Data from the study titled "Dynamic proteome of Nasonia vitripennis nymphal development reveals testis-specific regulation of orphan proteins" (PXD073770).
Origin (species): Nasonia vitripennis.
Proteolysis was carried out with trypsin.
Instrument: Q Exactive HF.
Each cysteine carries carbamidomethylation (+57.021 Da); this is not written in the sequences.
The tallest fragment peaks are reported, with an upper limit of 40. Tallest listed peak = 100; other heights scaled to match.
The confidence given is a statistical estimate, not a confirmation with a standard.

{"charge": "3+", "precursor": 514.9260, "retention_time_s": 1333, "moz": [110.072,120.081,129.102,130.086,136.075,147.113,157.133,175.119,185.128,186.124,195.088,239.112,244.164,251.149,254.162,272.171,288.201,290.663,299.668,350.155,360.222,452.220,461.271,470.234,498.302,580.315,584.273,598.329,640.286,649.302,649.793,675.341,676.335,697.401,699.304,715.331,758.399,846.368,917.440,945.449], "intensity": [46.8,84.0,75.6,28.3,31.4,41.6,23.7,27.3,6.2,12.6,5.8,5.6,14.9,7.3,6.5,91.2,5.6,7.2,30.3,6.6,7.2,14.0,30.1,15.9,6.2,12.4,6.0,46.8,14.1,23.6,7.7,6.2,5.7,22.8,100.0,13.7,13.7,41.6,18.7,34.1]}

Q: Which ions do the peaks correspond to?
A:
m/z 110.072: immonium H
m/z 120.081: immonium F
m/z 129.102: y_1-H2O
m/z 130.086: y_1-NH3
m/z 147.113: y_1
m/z 239.112: int HT
m/z 254.162: b_2
m/z 290.663: y_5-H2O++
m/z 299.668: y_5++
m/z 350.155: b_6++
m/z 360.222: y_3
m/z 452.220: b_4-H2O
m/z 461.271: y_4
m/z 470.234: b_4
m/z 580.315: y_5-H2O
m/z 584.273: b_5
m/z 598.329: y_5
m/z 640.286: b_11-H2O++
m/z 649.302: b_11++
m/z 697.401: y_6
m/z 699.304: b_6
m/z 846.368: b_7
m/z 917.440: a_8
m/z 945.449: b_8

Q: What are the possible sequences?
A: RPSENDFVHTNVK (confident)

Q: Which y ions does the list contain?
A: y1, y3, y4, y5 and y6.

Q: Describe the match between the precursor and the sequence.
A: The calculated m/z equals 514.9268; accordingly, the error equals -1.6 ppm.

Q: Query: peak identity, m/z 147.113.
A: m/z: 147.113 | Ion: y_1 | Description: the last residue (K), charge 1+

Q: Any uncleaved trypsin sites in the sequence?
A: No, none.